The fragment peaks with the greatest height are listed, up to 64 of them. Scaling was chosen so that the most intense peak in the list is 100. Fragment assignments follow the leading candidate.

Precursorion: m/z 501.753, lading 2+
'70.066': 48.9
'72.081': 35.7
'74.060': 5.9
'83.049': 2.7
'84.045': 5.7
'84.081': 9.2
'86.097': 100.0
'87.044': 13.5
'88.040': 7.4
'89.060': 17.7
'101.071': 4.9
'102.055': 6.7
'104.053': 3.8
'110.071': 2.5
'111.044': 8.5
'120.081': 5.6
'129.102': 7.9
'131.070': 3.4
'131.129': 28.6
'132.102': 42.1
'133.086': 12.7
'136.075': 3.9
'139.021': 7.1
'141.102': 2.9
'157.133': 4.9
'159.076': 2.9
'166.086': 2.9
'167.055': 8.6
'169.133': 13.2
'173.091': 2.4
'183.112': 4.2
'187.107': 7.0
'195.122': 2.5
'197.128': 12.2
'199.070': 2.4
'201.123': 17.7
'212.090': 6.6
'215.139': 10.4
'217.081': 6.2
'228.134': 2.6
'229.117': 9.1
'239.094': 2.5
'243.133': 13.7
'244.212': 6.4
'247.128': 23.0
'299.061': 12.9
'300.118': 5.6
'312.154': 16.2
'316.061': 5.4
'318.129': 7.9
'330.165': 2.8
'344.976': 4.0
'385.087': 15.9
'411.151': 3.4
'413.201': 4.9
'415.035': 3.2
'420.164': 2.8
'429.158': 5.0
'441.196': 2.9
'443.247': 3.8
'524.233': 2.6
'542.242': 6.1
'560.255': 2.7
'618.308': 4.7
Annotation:
132.102	y1 +L
247.128	y2 +D
443.247	y4 +PV
243.133	b2 +IE
330.165	b3 +S
560.255	b5 +ET
229.117	y2-H2O
312.154	b3-H2O
441.196	b4-H2O
542.242	b5-H2O
215.139	a2
169.133	internal-PV-CO
197.128	internal-PV
199.070	internal-ES-H2O
217.081	internal-ES
300.118	internal-SET-H2O
318.129	internal-SET
413.201	internal-TPVD
70.066	Imm-P
72.081	Imm-V
74.060	Imm-T
84.045	Imm-E-H2O
86.097	Imm-L/I
88.040	Imm-D
102.055	Imm-E
Possible identities:
  IESETPVDL, near certain
Molecular formula: C43H71N9O18 | Calculated monoisotopic mass: 1001.4917 Da | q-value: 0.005

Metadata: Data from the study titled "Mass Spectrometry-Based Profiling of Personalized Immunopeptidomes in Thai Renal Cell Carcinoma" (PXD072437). The sample was obtained from Homo sapiens. Digestion protocol: none (no protease). Measurements were performed with Q Exactive HF as the instrument.